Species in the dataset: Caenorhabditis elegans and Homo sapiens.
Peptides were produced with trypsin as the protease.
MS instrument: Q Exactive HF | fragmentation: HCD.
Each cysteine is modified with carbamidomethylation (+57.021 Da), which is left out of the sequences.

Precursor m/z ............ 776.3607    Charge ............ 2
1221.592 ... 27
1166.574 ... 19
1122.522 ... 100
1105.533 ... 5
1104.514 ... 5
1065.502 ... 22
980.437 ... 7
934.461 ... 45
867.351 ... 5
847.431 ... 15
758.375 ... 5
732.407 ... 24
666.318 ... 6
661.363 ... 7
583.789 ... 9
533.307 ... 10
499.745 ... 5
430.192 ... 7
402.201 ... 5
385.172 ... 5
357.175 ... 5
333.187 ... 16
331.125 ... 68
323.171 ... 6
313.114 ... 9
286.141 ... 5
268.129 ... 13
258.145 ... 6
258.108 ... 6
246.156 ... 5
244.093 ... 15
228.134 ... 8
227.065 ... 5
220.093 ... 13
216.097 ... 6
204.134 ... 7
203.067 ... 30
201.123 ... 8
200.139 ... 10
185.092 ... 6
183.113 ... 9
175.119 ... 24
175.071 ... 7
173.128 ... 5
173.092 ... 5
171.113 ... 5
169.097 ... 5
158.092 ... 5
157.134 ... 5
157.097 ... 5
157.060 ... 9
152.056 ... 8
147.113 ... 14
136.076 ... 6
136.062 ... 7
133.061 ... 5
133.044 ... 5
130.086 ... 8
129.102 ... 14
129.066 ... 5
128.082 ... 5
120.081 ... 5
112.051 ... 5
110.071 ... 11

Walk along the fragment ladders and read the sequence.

The precursor at m/z 776.3607, charge 2+, has a neutral mass of 1550.707 Da.

For the y series, read from the C-terminus and start from water plus a proton (19.018):
y1 175.119: +156.101 = R
y2 246.156: +71.037 = A
y3 333.187: +87.031 = S
y5 533.307: +200.120 = perhaps L/I + S, or T + V (order unknown)
y6 661.363: +128.056 = Q
y7 732.407: +71.044 = A
y8 847.431: +115.024 = D
y9 934.461: +87.030 = S
y10 1065.502: +131.041 = M
y11 1122.522: +57.020 = G
y12 1221.592: +99.070 = V
Gap between the last y ion and the whole peptide (MH+): 330.12 = a stretch of undetermined residues

Start at 1.007 (a proton) and follow the b series from the N-terminus:
b2 203.067: +202.060 = perhaps A + M, or D + S (order unknown)
b3 331.125: +128.058 = Q
b4 430.192: +99.067 = V

The steps fix <202.060>QVGMSDAQ<200.120>SAR, where a mass stands for residues that they leave open.

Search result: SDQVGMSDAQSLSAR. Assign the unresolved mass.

- SD: calculated 202.059, observed 202.060
- SL: calculated 200.116, observed 200.120
Peptide mass: 1550.699 Da (calculated).

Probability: 99%
Peak labels: 129.102: internal-VG-CO | 157.097: internal-VG | 158.092: y1-NH3 | 173.128: internal-SL-CO | 175.071: a2 | 175.119: y1 | 183.113: internal-SL-H2O | 200.139: internal-QV-CO | 201.123: internal-SL | 203.067: b2 | 216.097: internal-QS | 228.134: internal-QV | 244.093: internal-DQ | 246.156: y2 | 313.114: b3-H2O | 331.125: b3 | 333.187: y3 | 402.201: a4 | 430.192: b4 | 533.307: y5 | 661.363: y6 | 666.318: y13-H2O++ | 732.407: y7 | 847.431: y8 | 934.461: y9 | 1065.502: y10 | 1104.514: y11-H2O | 1122.522: y11 | 1221.592: y12